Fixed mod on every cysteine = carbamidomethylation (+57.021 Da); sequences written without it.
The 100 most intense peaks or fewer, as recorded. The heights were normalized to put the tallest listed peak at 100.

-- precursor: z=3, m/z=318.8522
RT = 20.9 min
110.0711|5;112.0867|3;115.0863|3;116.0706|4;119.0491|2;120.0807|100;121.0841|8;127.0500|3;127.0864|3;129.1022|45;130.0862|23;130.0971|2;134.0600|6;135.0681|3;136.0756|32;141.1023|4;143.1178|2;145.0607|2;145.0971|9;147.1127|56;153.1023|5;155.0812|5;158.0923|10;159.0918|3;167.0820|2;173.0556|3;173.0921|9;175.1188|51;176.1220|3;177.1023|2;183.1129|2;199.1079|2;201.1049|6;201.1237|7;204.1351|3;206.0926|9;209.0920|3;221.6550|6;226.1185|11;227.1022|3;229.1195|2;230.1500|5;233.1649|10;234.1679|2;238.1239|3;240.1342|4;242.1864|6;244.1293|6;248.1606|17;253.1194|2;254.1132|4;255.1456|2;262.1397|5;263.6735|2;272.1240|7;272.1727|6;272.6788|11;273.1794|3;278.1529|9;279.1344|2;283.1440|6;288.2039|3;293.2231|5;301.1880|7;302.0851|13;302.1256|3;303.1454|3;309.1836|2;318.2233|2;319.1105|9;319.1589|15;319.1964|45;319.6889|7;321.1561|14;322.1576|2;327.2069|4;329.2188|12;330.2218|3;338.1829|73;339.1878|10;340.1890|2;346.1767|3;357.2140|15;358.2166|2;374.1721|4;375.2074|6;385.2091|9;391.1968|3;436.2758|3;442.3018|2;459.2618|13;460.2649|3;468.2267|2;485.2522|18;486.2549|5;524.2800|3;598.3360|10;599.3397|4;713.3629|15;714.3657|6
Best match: LKDLFYR, firm, 99%
Monoisotopic mass: 953.5335 Da
Mass error: +1.4 ppm
Bonds covered: 5 of 6
Protein: Huntingtin-interacting protein 1 (HIP1, O00291)
Position in protein: 269-275
Precursor neutral mass: 953.535 Da
Order not fixed by the main ion series: L1-K2
Peak assignments:
imm. R-NH3 112.0867
imm. F 120.0807
imm. F iso1 121.0841
imm. Y 136.0756
y1-NH3+ 158.0923
y1+ 175.1188
y1+ iso1 176.1220
internal DL-CO 201.1237
internal DL 229.1195
b2+ 242.1864
internal KD 244.1293
b5++ 309.1836
y2-NH3+ 321.1561
y2-NH3+ iso1 322.1576
a3+ 329.2188
a3+ iso1 330.2218
y2+ 338.1829
y2+ iso1 339.1878
y2+ iso2 340.1890
b3+ 357.2140
b3+ iso1 358.2166
y3-NH3+ 468.2267
y3+ 485.2522
y3+ iso1 486.2549
y4+ 598.3360
y4+ iso1 599.3397
y5+ 713.3629
y5+ iso1 714.3657

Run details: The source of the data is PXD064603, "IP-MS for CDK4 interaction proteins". The origin of the sample is Homo sapiens. Sample conditions: strain: HEK-293T; material: cells; genotype: Flag-CDK4 overexpression; treatment: anti-Flag immunoprecipitation; time: 48 h after transfection; extract: Flag M2-agarose pull-down, SDS-PAGE. Cleavage enzyme: trypsin. Fragmentation: HCD; instrument: Orbitrap Fusion Lumos.